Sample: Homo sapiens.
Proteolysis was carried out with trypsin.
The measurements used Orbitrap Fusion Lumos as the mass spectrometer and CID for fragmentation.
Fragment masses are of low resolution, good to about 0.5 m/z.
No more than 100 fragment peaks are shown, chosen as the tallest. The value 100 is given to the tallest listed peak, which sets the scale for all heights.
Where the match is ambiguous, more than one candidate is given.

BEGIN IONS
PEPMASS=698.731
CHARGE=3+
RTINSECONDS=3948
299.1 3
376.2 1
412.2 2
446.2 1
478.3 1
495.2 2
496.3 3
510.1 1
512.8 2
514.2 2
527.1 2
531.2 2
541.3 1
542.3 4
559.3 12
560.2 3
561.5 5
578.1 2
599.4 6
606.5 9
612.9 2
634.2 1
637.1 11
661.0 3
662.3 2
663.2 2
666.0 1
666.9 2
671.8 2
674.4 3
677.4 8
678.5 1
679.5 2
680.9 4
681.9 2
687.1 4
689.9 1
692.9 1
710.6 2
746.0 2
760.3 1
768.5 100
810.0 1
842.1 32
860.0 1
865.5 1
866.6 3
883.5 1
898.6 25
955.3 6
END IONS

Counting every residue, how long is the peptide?
Number of residues: 15.

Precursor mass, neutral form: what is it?
Take the m/z, subtract 1.00728, multiply what remains by 3, and you get 2093.171 Da.

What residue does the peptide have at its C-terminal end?
Lysine [K].

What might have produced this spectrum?
GQILM(+15.99)PNIGYGSNK(+229.16)K(+229.16)
Confidence: 99%
Alternative assignments: none

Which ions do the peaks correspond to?
299.1 b3
496.3 y5(2+)
542.3 b5-NH3
559.3 b5
560.2 b5 iso1
599.4 y12(3+)
606.5 y7(2+)
637.1 y13(3+)
663.2 y8(2+)
768.5 y10(2+)
842.1 y11(2+)
898.6 y12(2+)
955.3 y13(2+)